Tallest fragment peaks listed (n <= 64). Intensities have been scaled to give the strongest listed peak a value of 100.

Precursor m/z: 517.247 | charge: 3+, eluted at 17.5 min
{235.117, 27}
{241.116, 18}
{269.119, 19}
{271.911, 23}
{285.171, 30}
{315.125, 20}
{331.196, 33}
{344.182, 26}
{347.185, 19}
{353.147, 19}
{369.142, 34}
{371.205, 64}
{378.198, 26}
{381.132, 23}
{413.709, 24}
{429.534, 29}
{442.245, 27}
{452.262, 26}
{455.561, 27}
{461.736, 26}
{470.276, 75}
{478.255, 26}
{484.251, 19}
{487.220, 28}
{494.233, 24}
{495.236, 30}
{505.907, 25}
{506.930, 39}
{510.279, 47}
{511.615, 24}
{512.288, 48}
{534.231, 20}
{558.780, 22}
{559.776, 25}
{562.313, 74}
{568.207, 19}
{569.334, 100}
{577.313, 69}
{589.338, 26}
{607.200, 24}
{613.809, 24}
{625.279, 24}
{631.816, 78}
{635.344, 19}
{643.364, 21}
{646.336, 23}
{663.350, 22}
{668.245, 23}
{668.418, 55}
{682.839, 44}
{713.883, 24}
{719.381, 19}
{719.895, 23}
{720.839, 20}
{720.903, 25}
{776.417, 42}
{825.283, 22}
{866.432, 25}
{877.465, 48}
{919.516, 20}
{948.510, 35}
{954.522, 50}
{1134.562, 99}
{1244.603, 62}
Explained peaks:
1134.562 y11
631.816 y12++
562.313 y5
1244.603 y12-H2O
877.465 y8
510.279 y10++
776.417 y7
948.510 y9
331.196 y6++
558.780 y11-H2O++
Top candidate: DATQN[+0.9840]AATDVKDATK
Reliability: high, 90%
Other candidates: DATQ[+0.9840]NAATDVKDATK [very low, 5%]
The site of the modification is ambiguous.
PTMs: deamidation on N5
Chemical formula: C62H104N18O28
Theoretical neutral mass: 1548.7267 Da
Intensity explained: 25%
Backbone bonds with an ion: 8 of 14
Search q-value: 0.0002
Measured neutral mass: 1548.719 Da

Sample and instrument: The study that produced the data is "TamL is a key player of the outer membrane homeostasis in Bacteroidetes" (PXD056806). Origin (species): Flavobacterium johnsoniae. Sample conditions: medium: CYE medium. Protein digestion was performed with trypsin. The instrument in this experiment was timsTOF Pro.